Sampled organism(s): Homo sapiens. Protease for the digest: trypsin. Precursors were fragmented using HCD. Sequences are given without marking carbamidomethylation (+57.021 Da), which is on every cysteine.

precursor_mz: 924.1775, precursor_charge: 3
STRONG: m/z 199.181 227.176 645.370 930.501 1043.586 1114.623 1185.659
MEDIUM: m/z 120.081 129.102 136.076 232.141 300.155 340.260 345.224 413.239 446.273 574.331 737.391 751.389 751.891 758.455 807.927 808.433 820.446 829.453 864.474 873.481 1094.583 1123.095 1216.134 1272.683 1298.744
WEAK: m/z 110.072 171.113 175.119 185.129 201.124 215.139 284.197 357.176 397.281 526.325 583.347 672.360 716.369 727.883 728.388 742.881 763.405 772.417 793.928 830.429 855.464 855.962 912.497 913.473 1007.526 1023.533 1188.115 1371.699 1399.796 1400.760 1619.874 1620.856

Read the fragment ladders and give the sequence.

The precursor ion (m/z 924.1775, charge 3+) has a neutral mass of 2769.511 Da.

y ions: C-terminus first, starting mass water plus a proton (19.018):
y1 175.119: +156.101 = R
y2 232.141: +57.022 = G
y3 345.224: +113.083 = L/I
y4 446.273: +101.049 = T
y5 574.331: +128.058 = Q
y6 645.370: +71.039 = A
y7 758.455: +113.085 = L/I
y8 873.481: +115.026 = D
y9 930.501: +57.020 = G
y10 1043.586: +113.085 = L/I
y11 1114.623: +71.037 = A
y12 1185.659: +71.036 = A
y13 1298.744: +113.085 = L/I
y14 1399.796: +101.052 = T
y16 1619.874: +220.078 = maybe G + Y; order not shown
Delta mass, final y ion to intact peptide (MH+): 1150.64 = a gap, left open

For the b series, read from the N-terminus and start from a proton (1.007):
b2 227.176: +226.169 = tentatively L/I + L/I
b3 340.260: +113.084 = L/I
b4 397.281: +57.021 = G
b5 526.325: +129.044 = E
b6 583.347: +57.022 = G

From b 583.347, y 1619.874 and the neutral mass: 568.30 = a gap, left open

These steps get as far as <226.169>LGEG<568.30><220.078>TLAALGDLAQTLGR, leaving the gaps open. Any L could be I.

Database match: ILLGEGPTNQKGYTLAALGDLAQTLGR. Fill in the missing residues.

226.169: IL, 226.168 by calculation
568.30: PTNQK, 568.297 by calculation
220.078: GY, 220.085 by calculation
Peptide mass: 2769.502 Da (calculated).

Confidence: very strong
Fragment annotation:
136.08  Y immonium
171.11  internal LG
175.12  y1
185.13  internal LA
199.18  a2
215.14  internal TL
227.18  b2
232.14  y2
284.20  internal LLG
300.16  internal LGE
340.26  b3
345.22  y3
357.18  internal LGEG
397.28  b4
413.24  internal LLGE
446.27  y4
526.33  b5
574.33  y5
583.35  b6
645.37  y6
727.88  b14-H2O++
728.39  b14-H2O++ isotope
758.46  y7
820.45  b16-NH3++
855.46  y8-H2O
855.96  b17-NH3++
864.47  b17++
873.48  y8
912.50  y9-H2O
913.47  y9-NH3
930.50  y9
1043.59  y10
1094.58  y21++
1114.62  y11
1123.10  y22++
1185.66  y12
1216.13  y24++
1272.68  y25++
1298.74  y13
1399.80  y14
1619.87  y16